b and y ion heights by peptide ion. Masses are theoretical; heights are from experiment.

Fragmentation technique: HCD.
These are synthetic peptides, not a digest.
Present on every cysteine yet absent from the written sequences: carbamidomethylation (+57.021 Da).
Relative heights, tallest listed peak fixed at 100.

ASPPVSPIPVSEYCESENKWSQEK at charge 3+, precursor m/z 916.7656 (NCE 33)
147.1128=46 "y1"
159.0764=10 "b2"
256.1292=7 "b3"
276.1554=40 "y2"
353.1819=15 "b4"
404.2140=19 "y3"
491.2460=86 "y4"
539.2824=13 "b6"
568.2725=23 "y9++"
632.7938=8 "y10++"
677.3253=55 "y5"
712.8091=16 "y11++"
794.3408=12 "y12++"
805.4203=22 "y6"
902.3782=23 "y14++"
919.4632=41 "y7"
1000.4387=100 "y16++"
1048.5059=22 "y8"
1056.9807=9 "y17++"
1105.5072=22 "y18++"
1135.5378=38 "y9"
1149.0232=14 "y19++"
1264.5804=23 "y10"
1424.6111=22 "y11"
1587.6744=10 "y12"
1803.7490=8 "y14"

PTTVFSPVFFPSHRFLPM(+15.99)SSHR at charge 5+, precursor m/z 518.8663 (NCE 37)
156.5926=1 "y2++"
175.1190=26 "y1"
199.1077=10 "b2"
243.6246=1 "y4++"
300.1554=17 "b3"
312.1779=6 "y2"
365.6687=11 "y6++"
399.2238=33 "b4"
422.2107=1 "y7++"
428.5524=2 "y10+++"
457.5630=2 "y11+++"
486.2419=23 "y4"
489.9140=29 "y12+++"
538.9368=5 "y13+++"
546.2922=9 "b5"
573.7955=3 "y9++"
633.3243=17 "b6"
642.3250=12 "y10++"
685.8409=24 "y11++"
702.3608=100 "b18+++"
730.3301=13 "y6"
734.3673=66 "y12++"
807.9016=10 "y13++"
829.4454=2 "b8"
881.4357=12 "y14++"
930.9700=2 "y15++"
930.9934=2 "b16++"
990.4825=3 "y8"

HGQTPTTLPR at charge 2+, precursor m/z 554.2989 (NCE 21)
175.1190=5 "y1"
195.0876=85 "b2"
272.1717=10 "y2"
323.1462=28 "b3"
424.1939=41 "b4"
684.4039=81 "y6"
785.4516=62 "y7"
836.4261=7 "b8"
913.5101=100 "y8"
970.5316=97 "y9"

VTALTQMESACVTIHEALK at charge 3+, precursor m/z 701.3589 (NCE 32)
147.1128=60 "y1"
201.1234=100 "b2"
272.1605=47 "b3"
331.2340=23 "y3"
460.2766=35 "y4"
571.3054=21 "y10++"
597.3355=92 "y5"
679.3427=30 "y12++"
744.8629=23 "y13++"
808.8922=31 "y14++"
811.4672=77 "y7"
859.4160=53 "y15++"
910.5356=40 "y8"
951.4766=34 "y17++"
1070.5663=56 "y9"
1141.6034=20 "y10"
1228.6354=68 "y11"
1357.6780=44 "y12"
1488.7185=40 "y13"

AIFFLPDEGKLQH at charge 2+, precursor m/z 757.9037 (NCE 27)
156.0768=12 "y1"
185.1284=9 "b2"
332.1969=35 "b3"
397.2194=4 "y3"
462.2327=16 "y8++"
479.2653=36 "b4"
518.7747=5 "y9++"
582.3358=4 "y5"
592.3494=7 "b5"
665.8431=17 "y11++"
923.4581=100 "y8"
1036.5422=16 "y9"
1183.6106=8 "y10"
1330.6790=5 "y11"
1359.7307=4 "b12"

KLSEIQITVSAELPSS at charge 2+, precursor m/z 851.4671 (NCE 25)
193.0819=4 "y2"
290.1347=100 "y3"
403.2187=10 "y4"
457.2713=1 "b8++"
458.2609=1 "b4"
550.3215=2 "b10++"
571.3450=4 "b5"
585.8401=1 "b11++"
650.3614=8 "b12++"
690.3304=2 "y7"
699.4036=4 "b6"
755.4298=2 "b14++"
812.4876=12 "b7"
913.5353=5 "b8"
1012.6037=13 "b9"
1099.6357=4 "b10"
1170.6729=4 "b11"
1299.7155=20 "b12"
1412.7996=54 "b13"

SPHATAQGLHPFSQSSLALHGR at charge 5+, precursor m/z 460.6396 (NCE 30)
175.1190=38 "y1"
185.1033=18 "y3++"
232.1404=30 "y2"
241.6453=10 "y4++"
247.6215=3 "b5++"
277.1639=31 "y5++"
283.1401=5 "b6++"
322.1510=11 "b3"
333.7059=15 "y6++"
369.1993=72 "y3"
377.2219=19 "y7++"
393.1881=12 "b4"
420.7379=23 "y8++"
433.8983=4 "y12+++"
482.2834=61 "y4"
494.2358=21 "b5"
500.7516=9 "b10++"
528.2833=9 "y10++"
553.3205=100 "y5"
565.2729=30 "b6"
601.8174=3 "y11++"
622.8122=9 "b12++"
650.3439=22 "y12++"
730.3575=4 "b14++"
750.3529=5 "b8"
753.4366=15 "y7"
840.4686=11 "y8"
1055.5592=3 "y10"

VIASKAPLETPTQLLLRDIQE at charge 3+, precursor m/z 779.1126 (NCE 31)
148.0604=43 "y1"
213.1598=82 "b2"
276.1190=40 "y2"
284.1969=16 "b3"
371.2289=13 "b4"
499.3239=21 "b5"
570.3610=69 "b6"
604.8479=3 "b12++"
660.3311=57 "y5"
663.3748=15 "y11++"
667.4138=5 "b7"
668.8772=8 "b13++"
713.8986=4 "y12++"
725.4192=17 "b14++"
773.4152=93 "y6"
883.4883=9 "y15++"
886.4993=100 "y7"
909.5404=31 "b9"
916.5538=8 "b17++"
919.0069=4 "y16++"
974.0673=27 "b18++"
999.5833=62 "y8"
1010.5881=60 "b10"
1030.6094=19 "b19++"
1062.0890=17 "y19++"
1094.6387=7 "b20++"
1127.6418=28 "y9"
1208.6885=8 "b12"
1228.6896=22 "y10"
1325.7423=38 "y11"
1336.7471=3 "b13"
1426.7900=5 "y12"
1449.8312=5 "b14"
1562.9152=3 "b15"
1765.9695=7 "y15"

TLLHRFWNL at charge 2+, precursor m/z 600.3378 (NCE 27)
132.1019=7 "y1"
215.1390=72 "b2"
246.1448=14 "y2"
328.2231=8 "b3"
384.7294=3 "b6++"
432.2242=4 "y3"
436.7299=49 "y6++"
465.2820=10 "b4"
477.7690=16 "b7++"
493.2720=76 "y7++"
534.7905=66 "b8++"
549.8140=15 "y8++"
621.3831=16 "b5"
735.3937=37 "y5"
768.4515=15 "b6"
872.4526=100 "y6"
954.5308=23 "b7"
985.5366=93 "y7"
1068.5737=9 "b8"

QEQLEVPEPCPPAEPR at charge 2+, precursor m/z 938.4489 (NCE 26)
258.1085=4 "b2"
272.1717=7 "y2"
386.1670=9 "b3"
401.2143=1 "y3"
462.2238=1 "y8++"
499.2511=5 "b4"
569.3042=1 "y5"
575.2715=1 "y10++"
624.8057=2 "y11++"
628.2937=13 "b5"
666.3569=10 "y6"
727.3621=22 "b6"
809.8983=1 "y14++"
923.4404=16 "y8"
953.4575=1 "b8"
1052.4829=1 "y9"
1149.5358=100 "y10"
1210.5409=2 "b10"
1248.6041=16 "y11"
1377.6467=5 "y12"
1490.7308=3 "y13"